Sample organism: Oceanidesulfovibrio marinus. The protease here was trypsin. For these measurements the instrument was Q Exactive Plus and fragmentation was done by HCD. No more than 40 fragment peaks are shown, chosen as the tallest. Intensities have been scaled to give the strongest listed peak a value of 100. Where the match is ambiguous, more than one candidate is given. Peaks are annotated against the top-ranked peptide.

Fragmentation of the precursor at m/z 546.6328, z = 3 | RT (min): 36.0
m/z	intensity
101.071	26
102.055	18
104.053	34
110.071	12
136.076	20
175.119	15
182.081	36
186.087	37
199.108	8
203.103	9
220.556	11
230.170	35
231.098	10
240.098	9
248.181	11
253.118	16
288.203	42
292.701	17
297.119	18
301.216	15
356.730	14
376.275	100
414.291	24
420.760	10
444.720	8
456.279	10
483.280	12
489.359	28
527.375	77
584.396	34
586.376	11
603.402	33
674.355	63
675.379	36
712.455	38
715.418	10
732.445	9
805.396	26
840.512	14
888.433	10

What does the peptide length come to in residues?
Number of residues: 10.

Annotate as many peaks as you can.
y1 at 376.275, y2 at 489.359, y3 at 603.402, y4 at 732.445, b4 at 674.355, b5 at 805.396, y3-NH3 at 586.376, y4-NH3 at 715.418, b6-H2O at 888.433, imm. E at 102.055, imm. M at 104.053, cleaved tag at 230.170

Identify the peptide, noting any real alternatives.
(tmt)-SIDEMTENLK(tmt) 0.99

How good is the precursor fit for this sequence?
From the calculated m/z, 546.6322, an error of +1.1 ppm follows.

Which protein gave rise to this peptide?
Uncharacterized protein (E8L03_09015, A0ABX6NEM5), residues 130 to 139 (not unique: other genes encoding it, 1).